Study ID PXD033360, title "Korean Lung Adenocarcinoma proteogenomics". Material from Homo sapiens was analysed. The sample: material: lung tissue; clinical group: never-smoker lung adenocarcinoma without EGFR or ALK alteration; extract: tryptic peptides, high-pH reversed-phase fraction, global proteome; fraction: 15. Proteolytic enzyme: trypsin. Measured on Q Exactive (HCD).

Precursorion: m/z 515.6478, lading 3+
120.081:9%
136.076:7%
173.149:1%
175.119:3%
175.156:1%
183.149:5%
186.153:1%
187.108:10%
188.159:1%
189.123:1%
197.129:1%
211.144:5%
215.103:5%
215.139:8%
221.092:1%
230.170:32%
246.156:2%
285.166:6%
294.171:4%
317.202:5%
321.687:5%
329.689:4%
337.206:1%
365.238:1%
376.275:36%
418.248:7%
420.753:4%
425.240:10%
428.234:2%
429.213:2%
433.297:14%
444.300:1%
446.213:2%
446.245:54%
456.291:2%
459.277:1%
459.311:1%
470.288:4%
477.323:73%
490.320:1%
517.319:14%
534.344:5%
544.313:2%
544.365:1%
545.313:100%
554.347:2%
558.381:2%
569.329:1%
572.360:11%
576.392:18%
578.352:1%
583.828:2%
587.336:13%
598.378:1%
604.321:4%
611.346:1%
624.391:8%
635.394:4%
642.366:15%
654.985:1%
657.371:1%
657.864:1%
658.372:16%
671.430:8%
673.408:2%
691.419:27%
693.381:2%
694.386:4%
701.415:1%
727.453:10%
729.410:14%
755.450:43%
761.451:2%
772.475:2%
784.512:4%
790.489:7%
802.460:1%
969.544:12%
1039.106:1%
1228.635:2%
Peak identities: 376.275 is y1+ | 477.323 is y2+ | 576.392 is y3+ | 691.419 is y4+ | 790.489 is y5+ | 317.202 is b1+ | 446.245 is b2+ | 545.313 is b3+ | 642.366 is b4+ | 755.450 is b5+ | 969.544 is b7+ | 459.311 is y2-H2O+ | 558.381 is y3-H2O+ | 673.408 is y4-H2O+ | 337.206 is y4-H2O++ | 772.475 is y5-H2O+ | 428.234 is b2-H2O+ | 418.248 is a2+ | 517.319 is a3+ | 727.453 is a5+ | 183.149 is int(PL-CO) | 187.108 is int(VD-CO) | 197.129 is int(VP) | 211.144 is int(PL) | 215.103 is int(VD) | 425.240 is int(PLVD) | 230.170 is whole tag
Proposed sequence: [TMT6plex]-SEVPLVDVTK[TMT6plex]
Assignment confidence: 99%
Mods: a TMT 6/10/11-plex tag on the N-terminus and a TMT 6/10/11-plex tag on K10
Precursor error: -0.7 ppm
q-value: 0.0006
Protein match: Unconventional myosin-Ib (MYO1B, O43795)
Position in protein: 1027-1036
Neutral mass: 1543.922 Da
Residues whose order the peaks leave open: none